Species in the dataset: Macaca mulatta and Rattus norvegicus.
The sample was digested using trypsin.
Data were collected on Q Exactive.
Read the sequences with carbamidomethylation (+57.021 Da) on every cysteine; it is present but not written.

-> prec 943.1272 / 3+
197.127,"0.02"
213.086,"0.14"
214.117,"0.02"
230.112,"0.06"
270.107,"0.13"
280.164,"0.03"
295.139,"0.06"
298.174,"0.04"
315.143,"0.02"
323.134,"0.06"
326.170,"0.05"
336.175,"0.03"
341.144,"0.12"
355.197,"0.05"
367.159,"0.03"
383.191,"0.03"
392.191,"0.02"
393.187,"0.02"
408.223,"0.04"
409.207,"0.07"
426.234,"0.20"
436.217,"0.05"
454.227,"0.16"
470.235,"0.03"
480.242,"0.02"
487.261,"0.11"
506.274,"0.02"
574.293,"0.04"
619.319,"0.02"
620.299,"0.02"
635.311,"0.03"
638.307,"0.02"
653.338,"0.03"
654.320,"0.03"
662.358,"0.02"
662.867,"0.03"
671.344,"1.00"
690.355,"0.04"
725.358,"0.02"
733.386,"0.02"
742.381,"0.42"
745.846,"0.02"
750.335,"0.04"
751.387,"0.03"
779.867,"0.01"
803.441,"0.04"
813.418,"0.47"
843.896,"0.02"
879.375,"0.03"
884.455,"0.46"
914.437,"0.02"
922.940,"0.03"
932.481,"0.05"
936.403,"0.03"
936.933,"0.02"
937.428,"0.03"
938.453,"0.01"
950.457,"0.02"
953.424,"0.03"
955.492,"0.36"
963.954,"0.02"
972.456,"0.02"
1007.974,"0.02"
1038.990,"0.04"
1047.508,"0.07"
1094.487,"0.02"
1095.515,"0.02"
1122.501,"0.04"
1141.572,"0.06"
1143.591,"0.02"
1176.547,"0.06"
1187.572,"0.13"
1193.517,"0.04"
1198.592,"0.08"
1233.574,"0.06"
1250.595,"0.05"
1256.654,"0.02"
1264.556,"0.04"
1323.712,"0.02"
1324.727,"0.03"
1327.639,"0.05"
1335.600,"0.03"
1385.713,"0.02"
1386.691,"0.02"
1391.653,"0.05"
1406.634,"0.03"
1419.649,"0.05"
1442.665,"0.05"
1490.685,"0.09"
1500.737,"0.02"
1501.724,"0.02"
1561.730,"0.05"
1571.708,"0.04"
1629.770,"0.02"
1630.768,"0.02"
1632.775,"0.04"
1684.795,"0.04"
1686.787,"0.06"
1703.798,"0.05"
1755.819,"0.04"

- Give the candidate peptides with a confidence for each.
  #1 AGPDLPSLPSHALEDEGWAAAAPSPGSAR (prob. 0.99)

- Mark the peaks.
  * 213.086 = int. PD
* 214.117 = int. AAA
* 270.107 = int. GPD
* 280.164 = int. LPS-H2O
* 298.174 = int. LPS
* 315.143 = int. GWA
* 323.134 = b4-H2O
* 326.170 = int. PDL
* 336.175 = y7++
* 341.144 = b4
* 383.191 = int. GPDL
* 393.187 = int. PSHA
* 426.234 = a5
* 436.217 = b5-H2O
* 454.227 = b5
* 470.235 = y5-NH3
* 487.261 = y5
* 506.274 = int. PSHAL
* 574.293 = y6
* 619.319 = int. PSLPSH
* 620.299 = b7-H2O
* 635.311 = int. PSHALE
* 638.307 = b7
* 653.338 = y7-H2O
* 654.320 = y7-NH3
* 671.344 = y7
* 725.358 = y8-NH3
* 733.386 = b8-H2O
* 742.381 = y8
* 751.387 = b8
* 813.418 = y9
* 843.896 = b17++
* 884.455 = y10
* 936.933 = b18++
* 937.428 = b18++ M+1
* 955.492 = y11
* 972.456 = b19++
* 1007.974 = b20++
* 1038.990 = y21++
* 1141.572 = y12
* 1187.572 = y24++
* 1198.592 = y13
* 1256.654 = b13
* 1327.639 = y14
* 1385.713 = b14
* 1442.665 = y15
* 1500.737 = b15
* 1571.708 = y16
* 1629.770 = b16
* 1630.768 = b16 M+1
* 1684.795 = y17
* 1686.787 = b17
* 1755.819 = y18

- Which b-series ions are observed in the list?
  b4, b5, b7, b8, b13, b14, b15, b16, b17, b18, b19 and b20.

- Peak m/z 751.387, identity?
  The peak at m/z 751.387 is assigned to b8, which represents the first 8 residues (AGPDLPSL), charge 1+.